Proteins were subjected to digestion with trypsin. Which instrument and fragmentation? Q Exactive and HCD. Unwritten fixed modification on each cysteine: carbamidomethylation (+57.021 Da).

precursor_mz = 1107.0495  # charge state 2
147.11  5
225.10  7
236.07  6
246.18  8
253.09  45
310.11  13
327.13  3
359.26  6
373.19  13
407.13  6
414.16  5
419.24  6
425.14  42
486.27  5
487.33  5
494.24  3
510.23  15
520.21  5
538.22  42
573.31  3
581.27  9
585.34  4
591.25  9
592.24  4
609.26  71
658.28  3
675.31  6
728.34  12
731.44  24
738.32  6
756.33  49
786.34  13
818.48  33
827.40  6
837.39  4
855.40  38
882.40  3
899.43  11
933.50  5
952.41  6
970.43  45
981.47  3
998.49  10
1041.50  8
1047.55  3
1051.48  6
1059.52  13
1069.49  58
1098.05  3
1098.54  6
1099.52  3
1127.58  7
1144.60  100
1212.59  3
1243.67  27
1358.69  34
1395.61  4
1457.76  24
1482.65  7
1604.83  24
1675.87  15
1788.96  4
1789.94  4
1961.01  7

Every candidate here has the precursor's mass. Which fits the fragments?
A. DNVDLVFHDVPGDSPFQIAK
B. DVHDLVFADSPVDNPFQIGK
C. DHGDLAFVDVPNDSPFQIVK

DHGDLAFVDVPNDSPFQIVK, listed as C. Matched b and y ions stand at 2 for A, 2 for B and 26 for C.

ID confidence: 0.99
Assigned peaks: 147.11 (y1+), 225.10 (a2+), 246.18 (y2+), 253.09 (b2+), 310.11 (b3+), 327.13 (internal-PND), 359.26 (y3+), 373.19 (internal-PFQ), 407.13 (b4-H2O+), 414.16 (internal-PNDS), 425.14 (b4+), 486.27 (internal-PFQI), 510.23 (a5+), 520.21 (b5-H2O+), 538.22 (b5+), 581.27 (a6+), 585.34 (internal-PFQIV), 591.25 (b6-H2O+), 609.26 (b6+), 658.28 (internal-PNDSPF), 728.34 (a7+), 731.44 (y6+), 738.32 (b7-H2O+), 756.33 (b7+), 818.48 (y7+), 827.40 (a8+), 837.39 (b8-H2O+), 855.40 (b8+), 933.50 (y8+), 952.41 (b9-H2O+), 970.43 (b9+), 1041.50 (a10+), 1047.55 (y9+), 1051.48 (b10-H2O+), 1069.49 (b10+), 1098.05 (precursor-H2O++), 1098.54 (precursor-NH3++), 1127.58 (y10-NH3+), 1144.60 (y10+), 1243.67 (y11+), 1358.69 (y12+), 1395.61 (b13+), 1457.76 (y13+), 1482.65 (b14+), 1604.83 (y14+), 1675.87 (y15+), 1788.96 (y16+), 1961.01 (y18+)